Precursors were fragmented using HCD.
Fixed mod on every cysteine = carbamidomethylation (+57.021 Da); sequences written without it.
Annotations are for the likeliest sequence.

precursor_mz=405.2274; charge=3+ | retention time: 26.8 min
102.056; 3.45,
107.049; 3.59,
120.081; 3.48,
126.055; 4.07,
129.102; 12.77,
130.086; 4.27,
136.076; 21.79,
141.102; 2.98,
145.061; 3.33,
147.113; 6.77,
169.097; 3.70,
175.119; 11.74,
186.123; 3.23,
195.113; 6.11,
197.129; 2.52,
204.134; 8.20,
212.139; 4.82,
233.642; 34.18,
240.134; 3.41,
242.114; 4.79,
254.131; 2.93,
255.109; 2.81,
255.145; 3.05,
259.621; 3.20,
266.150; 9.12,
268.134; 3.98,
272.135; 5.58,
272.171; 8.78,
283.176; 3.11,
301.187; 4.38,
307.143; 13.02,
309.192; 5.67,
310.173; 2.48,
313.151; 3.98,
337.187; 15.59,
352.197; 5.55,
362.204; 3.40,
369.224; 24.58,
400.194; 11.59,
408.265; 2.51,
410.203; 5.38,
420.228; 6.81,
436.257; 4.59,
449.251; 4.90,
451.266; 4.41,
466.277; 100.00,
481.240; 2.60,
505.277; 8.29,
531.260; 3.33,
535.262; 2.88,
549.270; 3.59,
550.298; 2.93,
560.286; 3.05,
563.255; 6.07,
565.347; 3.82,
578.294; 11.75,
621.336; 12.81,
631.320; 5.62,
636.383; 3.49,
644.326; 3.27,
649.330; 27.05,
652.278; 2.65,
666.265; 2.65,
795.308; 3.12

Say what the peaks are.
175.119 is y1 | 272.171 is y2 | 369.224 is y3 | 466.277 is y4 | 233.642 is y4++ | 565.347 is y5 | 283.176 is y5++ | 636.383 is y6 | 451.266 is y9++ | 145.061 is b2 | 242.114 is b3 | 313.151 is b4 | 410.203 is b5 | 578.294 is b7 | 649.330 is b8 | 255.145 is y2-NH3 | 352.197 is y3-NH3 | 449.251 is y4-NH3 | 560.286 is b7-H2O | 631.320 is b8-H2O | 550.298 is a7 | 621.336 is a8 | 141.102 is int. PA-CO | 169.097 is int. PA | 195.113 is int. PP | 197.129 is int. VP | 240.134 is int. PAA | 266.150 is int. PAP | 337.187 is int. APPA | 436.257 is int. PPAAV | 505.277 is int. PAPPAA

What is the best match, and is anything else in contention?
1) SGPAPPAAVPPPR, probability 99%

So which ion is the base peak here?
The peak at m/z 466.277 is y4: the last 4 residues (PPPR), charge 1+.

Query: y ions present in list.
y1, y2, y3, y4, y5, y6 and y9.